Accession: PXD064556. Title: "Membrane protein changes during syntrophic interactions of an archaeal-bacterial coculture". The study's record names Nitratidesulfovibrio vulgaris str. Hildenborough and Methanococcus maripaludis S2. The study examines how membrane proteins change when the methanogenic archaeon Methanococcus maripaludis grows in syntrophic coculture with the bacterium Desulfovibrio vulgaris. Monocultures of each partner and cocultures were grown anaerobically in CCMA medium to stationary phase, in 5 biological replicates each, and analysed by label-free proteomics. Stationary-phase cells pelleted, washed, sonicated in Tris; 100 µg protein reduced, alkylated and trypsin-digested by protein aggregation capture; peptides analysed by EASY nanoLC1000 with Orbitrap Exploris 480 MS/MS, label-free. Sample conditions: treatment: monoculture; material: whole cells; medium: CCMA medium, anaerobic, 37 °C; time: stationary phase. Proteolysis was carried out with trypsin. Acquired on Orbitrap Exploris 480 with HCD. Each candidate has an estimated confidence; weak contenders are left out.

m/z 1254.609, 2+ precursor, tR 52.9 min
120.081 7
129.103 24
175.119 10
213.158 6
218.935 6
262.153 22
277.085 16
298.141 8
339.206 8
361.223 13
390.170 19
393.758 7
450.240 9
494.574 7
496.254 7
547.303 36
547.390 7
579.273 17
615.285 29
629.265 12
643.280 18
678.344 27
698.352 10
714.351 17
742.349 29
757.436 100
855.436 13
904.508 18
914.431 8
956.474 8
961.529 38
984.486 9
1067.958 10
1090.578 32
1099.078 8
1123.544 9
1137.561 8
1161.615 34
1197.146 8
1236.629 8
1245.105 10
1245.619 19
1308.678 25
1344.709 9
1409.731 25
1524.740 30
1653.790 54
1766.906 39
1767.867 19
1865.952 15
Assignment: M(+15.99)ELN(-17.03)GVVIEDTFAEGFPIWVSR - 0.70
Ions assigned:
120.081 7 imm F
129.103 24 none
175.119 10 y1
213.158 6 none
218.935 6 none
262.153 22 y2
277.085 16 b2
298.141 8 none
339.206 8 none
361.223 13 y3
390.170 19 b3
393.758 7 none
450.240 9 none
494.574 7 none
496.254 7 none
547.303 36 y4
547.390 7 none
579.273 17 none
615.285 29 a6
629.265 12 none
643.280 18 b6
678.344 27 none
698.352 10 none
714.351 17 a7
742.349 29 b7
757.436 100 y6
855.436 13 b8
904.508 18 y7
914.431 8 none
956.474 8 none
961.529 38 y8
984.486 9 b9
1067.958 10 none
1090.578 32 y9
1099.078 8 none
1123.544 9 none
1137.561 8 none
1161.615 34 y10
1197.146 8 none
1236.629 8 none
1245.105 10 none
1245.619 19 p-H2O++
1308.678 25 y11
1344.709 9 none
1409.731 25 y12
1524.740 30 y13
1653.790 54 y14
1766.906 39 y15
1767.867 19 none
1865.952 15 y16